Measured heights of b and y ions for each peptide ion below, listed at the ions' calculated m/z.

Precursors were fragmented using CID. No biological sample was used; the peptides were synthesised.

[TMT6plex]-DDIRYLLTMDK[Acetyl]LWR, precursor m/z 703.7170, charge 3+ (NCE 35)
<peaks>
345.197|4 = b1
365.208|2 = b4^2+
460.224|39 = b2
474.282|1 = y3
503.282|1 = b6^2+
559.824|3 = b7^2+
573.308|1 = b3
610.348|2 = b8^2+
644.388|13 = y4
675.868|12 = b9^2+
733.382|17 = b10^2+
759.415|2 = y5
818.434|6 = b11^2+
825.463|100 = y12^2+
874.976|8 = b12^2+
882.977|3 = y13^2+
890.455|2 = y6
968.016|3 = b13^2+
991.503|4 = y7
1104.587|2 = y8
1380.734|2 = y10
</peaks>

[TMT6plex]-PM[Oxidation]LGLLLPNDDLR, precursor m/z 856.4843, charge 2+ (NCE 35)
<peaks>
288.203|100 = y2
403.230|29 = y3
693.376|29 = y12^2+
729.353|86 = y6
757.448|29 = b5
842.437|29 = y7
870.532|43 = b6
955.521|29 = y8
983.616|86 = b7
1125.626|57 = y10
1238.710|14 = y11
1309.739|29 = b10
1424.766|86 = b11
</peaks>

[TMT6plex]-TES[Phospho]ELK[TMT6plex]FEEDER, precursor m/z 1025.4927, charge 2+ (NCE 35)
<peaks>
304.162|77 = y2
331.218|10 = b1
419.188|18 = y3
460.260|38 = b2
548.231|21 = y4
591.304|5 = y7^2+
613.825|8 = b6^2+
627.259|2 = b3
647.846|11 = y8^2+
677.274|23 = y5
687.360|8 = b7^2+
712.367|12 = y9^2+
751.881|10 = b8^2+
756.301|31 = b4
795.866|4 = y10^2+
816.402|5 = b9^2+
824.342|57 = y6
860.387|3 = y11^2+
869.385|30 = b5
873.916|15 = b10^2+
938.437|43 = b11^2+
1181.600|27 = y7
1226.643|42 = b6
1294.684|41 = y8
1373.712|15 = b7
1423.727|34 = y9
1502.754|33 = b8
1590.725|19 = y10
1631.797|19 = b9
1746.824|100 = b10
1875.867|16 = b11
</peaks>

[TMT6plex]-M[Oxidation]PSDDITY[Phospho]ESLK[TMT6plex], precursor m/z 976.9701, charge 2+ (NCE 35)
<peaks>
376.276|94 = y1
377.206|52 = b1
474.258|5 = b2
489.360|27 = y2
561.290|4 = b3
576.392|31 = y3
581.802|3 = y7^2+
639.315|2 = y8^2+
676.317|44 = b4
696.828|2 = y9^2+
705.434|11 = y4
740.344|4 = y10^2+
788.871|22 = y11^2+
791.344|46 = b5
904.428|31 = b6
948.464|27 = y5
1005.476|10 = b7
1049.512|21 = y6
1162.596|80 = y7
1248.506|4 = b8
1277.623|85 = y8
1377.548|13 = b9
1392.650|9 = y9
1464.580|5 = b10
1479.682|17 = y10
1576.734|100 = y11
1577.664|72 = b11
</peaks>

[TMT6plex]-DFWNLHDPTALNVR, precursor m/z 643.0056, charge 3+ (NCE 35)
<peaks>
251.161|1 = y4^2+
345.197|2 = b1
385.730|2 = y7^2+
388.230|1 = y3
492.266|3 = b2
501.314|2 = y4
511.773|12 = y9^2+
521.769|11 = b6^2+
568.315|2 = y10^2+
572.352|3 = y5
579.282|76 = b7^2+
625.336|1 = y11^2+
627.809|1 = b8^2+
673.399|3 = y6
678.345|4 = b3
713.851|2 = b10^2+
770.452|100 = y7
791.910|3 = y13^2+
792.388|20 = b4
827.415|3 = b12^2+
876.949|6 = b13^2+
885.479|30 = y8
905.472|34 = b5
1022.538|4 = y9
1157.558|2 = b7
</peaks>

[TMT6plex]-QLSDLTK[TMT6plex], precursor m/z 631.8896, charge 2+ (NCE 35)
<peaks>
358.229|36 = b1
376.276|26 = y1
471.313|24 = b2
477.323|17 = y2
558.345|14 = b3
590.407|100 = y3
673.372|97 = b4
705.434|16 = y4
786.456|13 = b5
792.466|38 = y5
887.504|13 = b6
905.551|46 = y6
</peaks>

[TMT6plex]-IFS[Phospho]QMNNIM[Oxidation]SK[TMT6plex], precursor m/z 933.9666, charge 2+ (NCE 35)
<peaks>
343.254|47 = b1
376.276|47 = y1
463.308|36 = y2
476.260|1 = y6^2+
490.323|47 = b2
541.780|4 = y7^2+
605.810|2 = y8^2+
610.343|33 = y3
657.321|6 = b3
689.309|8 = y9^2+
723.427|24 = y4
762.843|7 = y10^2+
785.380|14 = b4
837.470|48 = y5
916.420|100 = b5
951.513|36 = y6
1030.463|26 = b6
1082.554|31 = y7
1144.506|16 = b7
1210.612|66 = y8
1257.590|30 = b8
1377.610|14 = y9
1404.625|17 = b9
1491.657|4 = b10
1524.679|15 = y10
</peaks>

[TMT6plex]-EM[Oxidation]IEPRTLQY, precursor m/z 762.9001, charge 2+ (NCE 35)
<peaks>
359.213|6 = b1
501.268|8 = b6^2+
506.248|3 = b2
510.280|1 = y8^2+
551.792|2 = b7^2+
608.334|2 = b8^2+
619.332|3 = b3
672.363|13 = b9^2+
680.373|1 = y5
748.375|47 = b4
777.425|100 = y6
906.468|4 = y7
1019.552|4 = y8
1102.576|5 = b7
1166.587|4 = y9
</peaks>

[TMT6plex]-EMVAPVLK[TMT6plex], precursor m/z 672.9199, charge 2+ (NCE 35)
<peaks>
359.213|29 = b1
376.276|34 = y1
489.360|28 = y2
490.253|58 = b2
588.428|10 = y3
589.322|73 = b3
660.359|70 = b4
685.481|100 = y4
756.518|72 = y5
757.412|27 = b5
855.586|26 = y6
856.480|29 = b6
969.564|14 = b7
986.627|24 = y7
</peaks>